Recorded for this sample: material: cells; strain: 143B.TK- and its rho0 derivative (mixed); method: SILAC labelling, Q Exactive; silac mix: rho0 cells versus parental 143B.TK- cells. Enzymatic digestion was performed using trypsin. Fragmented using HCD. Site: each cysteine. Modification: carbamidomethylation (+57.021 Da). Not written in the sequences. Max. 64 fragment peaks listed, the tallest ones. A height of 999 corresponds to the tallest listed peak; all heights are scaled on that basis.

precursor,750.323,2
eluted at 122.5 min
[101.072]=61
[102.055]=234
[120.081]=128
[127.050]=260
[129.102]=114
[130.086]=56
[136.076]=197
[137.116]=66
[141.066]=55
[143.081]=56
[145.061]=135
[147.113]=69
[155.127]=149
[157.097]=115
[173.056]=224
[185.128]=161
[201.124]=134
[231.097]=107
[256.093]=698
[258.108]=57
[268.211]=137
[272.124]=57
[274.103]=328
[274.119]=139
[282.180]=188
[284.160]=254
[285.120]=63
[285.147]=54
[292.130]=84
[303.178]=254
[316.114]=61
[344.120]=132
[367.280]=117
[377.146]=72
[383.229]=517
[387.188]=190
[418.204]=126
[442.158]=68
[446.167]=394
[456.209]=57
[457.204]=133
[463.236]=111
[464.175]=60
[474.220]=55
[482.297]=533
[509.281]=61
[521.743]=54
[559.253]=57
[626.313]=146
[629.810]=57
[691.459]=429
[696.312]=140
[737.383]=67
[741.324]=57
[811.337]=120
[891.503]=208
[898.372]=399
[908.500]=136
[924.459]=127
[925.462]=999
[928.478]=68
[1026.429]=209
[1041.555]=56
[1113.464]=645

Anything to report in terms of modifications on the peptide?
Yes (carbamylation on the N-terminus).

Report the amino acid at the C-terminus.
R, that is, arginine.

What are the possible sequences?
1) [Carbamyl]-TELSQSDMFDQR, confident

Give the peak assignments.
mz,ion
256.093,b2-H2O
1113.464,y9
898.372,y7
274.103,b2
303.178,y2
102.055,E immonium
1026.429,y8
387.188,b3
696.312,y5
145.061,b1
120.081,F immonium
418.204,y3
811.337,y6
101.072,Q immonium
456.209,b4-H2O
741.324,parent-H2O++
474.220,b4

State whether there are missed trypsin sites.
None.

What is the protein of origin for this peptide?
Eukaryotic peptide chain release factor subunit 1 (ETF1, P62495), residues 234 to 245.

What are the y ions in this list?
y2, y3, y5, y6, y7, y8 and y9.